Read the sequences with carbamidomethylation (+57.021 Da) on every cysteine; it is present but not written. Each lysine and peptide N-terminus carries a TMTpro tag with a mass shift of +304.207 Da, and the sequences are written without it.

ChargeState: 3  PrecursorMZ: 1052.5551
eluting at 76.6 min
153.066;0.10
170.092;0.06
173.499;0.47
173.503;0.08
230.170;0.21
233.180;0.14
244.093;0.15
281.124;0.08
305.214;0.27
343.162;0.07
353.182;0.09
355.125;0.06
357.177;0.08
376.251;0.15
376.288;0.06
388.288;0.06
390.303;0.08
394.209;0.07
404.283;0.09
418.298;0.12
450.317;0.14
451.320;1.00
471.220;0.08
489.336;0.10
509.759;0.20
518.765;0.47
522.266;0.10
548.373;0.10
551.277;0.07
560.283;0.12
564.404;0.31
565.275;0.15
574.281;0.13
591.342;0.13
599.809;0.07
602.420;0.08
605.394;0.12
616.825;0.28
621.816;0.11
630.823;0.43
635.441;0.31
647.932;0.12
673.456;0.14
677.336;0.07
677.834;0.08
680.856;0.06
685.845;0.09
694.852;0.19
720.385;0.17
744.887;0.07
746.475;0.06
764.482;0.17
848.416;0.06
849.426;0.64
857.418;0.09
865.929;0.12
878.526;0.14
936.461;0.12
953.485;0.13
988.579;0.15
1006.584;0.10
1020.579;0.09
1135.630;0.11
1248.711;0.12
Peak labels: [(305.214, "tag ion"), (343.162, "int(VQD)"), (357.177, "int(QDI)"), (376.251, "b1"), (451.320, "y1"), (471.220, "int(QVQD)"), (564.404, "y2"), (591.342, "b3"), (635.441, "y3"), (720.385, "b4"), (746.475, "y4-H2O"), (764.482, "y4"), (849.426, "b5"), (878.526, "y5"), (936.461, "b6"), (988.579, "y6-H2O"), (1006.584, "y6"), (1135.630, "y7"), (1248.711, "y8")]
Candidate peptides:
* ASQEESM[+15.9949]QIQVQDILEQNEALK (confidence 99%)
Chemical formula: C121[13C]14H225N31[15N]4O48S | Theoretical neutral mass: 3154.6313 Da | Precursor mass error: +3.9 ppm | Bonds covered: 13 of 21 | Protein: Kinectin 1 (Ktn1, A0A8I6A4W2) | Residues: 563-584 | Species: Rattus norvegicus | Order taken from the database: S2-Q3, M7-I14

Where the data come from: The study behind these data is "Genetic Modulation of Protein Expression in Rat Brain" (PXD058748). Organism: Rattus norvegicus. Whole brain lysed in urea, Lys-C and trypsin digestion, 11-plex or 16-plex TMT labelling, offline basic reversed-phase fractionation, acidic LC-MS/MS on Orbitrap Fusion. Experimental condition: material: whole brain. enzyme=trypsin. The fragmentation method was HCD, and the measurements were made on Orbitrap Fusion.